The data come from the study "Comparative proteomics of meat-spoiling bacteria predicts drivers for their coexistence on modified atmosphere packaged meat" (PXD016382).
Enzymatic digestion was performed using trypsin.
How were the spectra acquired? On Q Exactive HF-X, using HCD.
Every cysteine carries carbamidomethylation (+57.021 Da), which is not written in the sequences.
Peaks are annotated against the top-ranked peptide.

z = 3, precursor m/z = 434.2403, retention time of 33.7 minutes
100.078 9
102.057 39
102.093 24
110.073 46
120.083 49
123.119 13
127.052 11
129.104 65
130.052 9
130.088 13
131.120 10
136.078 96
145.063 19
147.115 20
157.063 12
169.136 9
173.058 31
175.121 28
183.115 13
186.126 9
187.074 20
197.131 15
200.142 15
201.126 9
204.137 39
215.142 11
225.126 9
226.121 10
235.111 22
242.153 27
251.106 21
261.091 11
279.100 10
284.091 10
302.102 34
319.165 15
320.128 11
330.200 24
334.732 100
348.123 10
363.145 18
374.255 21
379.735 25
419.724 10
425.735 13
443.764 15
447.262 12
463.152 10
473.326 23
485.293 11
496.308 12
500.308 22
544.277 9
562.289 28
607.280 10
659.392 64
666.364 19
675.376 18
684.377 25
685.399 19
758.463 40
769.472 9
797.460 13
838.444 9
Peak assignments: 175.121 -> y1; 374.255 -> y3; 473.326 -> y4; 659.392 -> y6; 330.200 -> y6^2+; 758.463 -> y7; 379.735 -> y7^2+; 443.764 -> y8^2+; 500.308 -> y9^2+; 173.058 -> b2; 302.102 -> b3; 284.091 -> b3-18; 145.063 -> a2; 102.057 -> imm E
Peptide matches: {"N(deam)GEIQVGEVAKR": "98%"}
PTMs: deamidation on N1
Monoisotopic mass: 1299.6783 Da
Precursor mass error: +16.0 ppm
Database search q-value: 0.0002
Measured neutral mass: 1299.699 Da